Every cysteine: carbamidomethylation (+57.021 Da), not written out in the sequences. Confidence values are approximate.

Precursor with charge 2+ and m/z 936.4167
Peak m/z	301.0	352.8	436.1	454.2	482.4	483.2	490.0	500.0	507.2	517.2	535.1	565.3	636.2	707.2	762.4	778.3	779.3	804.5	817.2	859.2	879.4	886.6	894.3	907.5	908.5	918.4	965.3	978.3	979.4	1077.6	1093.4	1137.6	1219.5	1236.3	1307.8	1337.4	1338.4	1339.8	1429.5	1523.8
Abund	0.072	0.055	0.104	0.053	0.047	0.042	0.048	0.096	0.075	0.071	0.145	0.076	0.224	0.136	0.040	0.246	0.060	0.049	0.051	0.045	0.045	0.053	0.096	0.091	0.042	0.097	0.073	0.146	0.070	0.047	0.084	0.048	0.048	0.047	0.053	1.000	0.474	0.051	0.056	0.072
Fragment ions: {"y3 +NFR": 436.1, "y4 +E": 565.3, "y5 +A": 636.2, "y6 +A": 707.2, "y7 +A": 778.3, "y8 +E": 907.5, "y8^2": 454.2, "y9 +A": 978.3, "y10 +D": 1093.4, "y12 +PF": 1337.4, "y14 +GE": 1523.8, "b5": 535.1, "b8 +PFD": 894.3, "b9 +A": 965.3, "b12 +EAA": 1236.3, "b5-18": 517.2, "b12-17": 1219.5, "a5": 507.2, "y8 iso1": 908.5, "y9 iso1": 979.4, "y12 iso1": 1338.4}
Best candidate: FSNGEPFDAEAAAENFR (0.99)
Modified residues: none
Calculated mass: 1870.8122 Da
Share of listed intensity explained: 76%
Cleavages seen: 10 of 16
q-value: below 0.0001
Order taken from the database: F1-N3, G4-E5, P6-F7, N15-R17

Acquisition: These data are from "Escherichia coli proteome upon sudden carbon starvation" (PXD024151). Biological source: Escherichia coli. Conditions of this sample: material: cells. Digest: trypsin. The mass spectrometer used was LTQ Orbitrap Elite, with CID as the fragmentation method. Fragment masses are of low resolution, good to about 0.5 m/z.